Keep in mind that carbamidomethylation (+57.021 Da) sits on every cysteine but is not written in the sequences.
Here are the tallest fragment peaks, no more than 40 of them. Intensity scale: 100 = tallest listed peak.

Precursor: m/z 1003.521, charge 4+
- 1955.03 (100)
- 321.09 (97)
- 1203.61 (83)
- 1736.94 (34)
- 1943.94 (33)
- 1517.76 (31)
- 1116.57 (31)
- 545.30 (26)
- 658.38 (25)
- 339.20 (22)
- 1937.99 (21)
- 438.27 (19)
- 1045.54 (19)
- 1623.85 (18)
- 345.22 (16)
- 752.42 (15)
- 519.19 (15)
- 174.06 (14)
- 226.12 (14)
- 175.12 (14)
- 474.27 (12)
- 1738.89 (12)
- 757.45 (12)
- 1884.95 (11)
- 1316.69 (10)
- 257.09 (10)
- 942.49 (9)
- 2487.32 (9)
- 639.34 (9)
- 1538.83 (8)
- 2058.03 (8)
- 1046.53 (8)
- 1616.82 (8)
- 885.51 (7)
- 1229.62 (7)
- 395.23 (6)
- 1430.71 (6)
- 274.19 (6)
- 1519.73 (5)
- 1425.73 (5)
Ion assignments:
175.12,y1 +R
274.19,y2 +V
345.22,y3 +A
474.27,y4 +E
545.30,y5 +A
658.38,y6 +I
757.45,y7 +V
885.51,y8 +Q
1045.54,y9 +C
1116.57,y10 +A
1203.61,y11 +S
1316.69,y12 +I
1517.76,y14 +SN
1616.82,y15 +V
1955.03,y18 +PQL
174.06,b1 +(ac)-M
321.09,b2 +M(ox)
519.19,b4 +PT
1943.94,b18
1937.99,y18-NH3
257.09,b2-CH4SO
226.12,int(PQ)
339.20,int(IPQ)
395.23,int(PTPV)
438.27,int(PQLV)
639.34,int(PQLVSN)
Likeliest peptide: (ac)-MM(ox)PTPVILLKEGTDSSQGIPQLVSNISACQVIAEAVR
Confidence in the match: 0.95
Alternative assignments: (ac)-M(ox)MPTPVILLKEGTDSSQGIPQLVSNISACQVIAEAVR - 0.05
The site of the modification is ambiguous.
PTMs: acetylation on the N-terminus and oxidation on M2; Molecular formula: C172H292N46O57S3; Explained intensity: 81%; Order taken from the database: P3-T4, P5-G18, P20-L22, S24-N25

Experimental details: The study's record names Homo sapiens and Mus musculus. For digestion, trypsin was used. Multiply charged fragments may be listed at their singly charged m/z, since the data were charge-deconvoluted.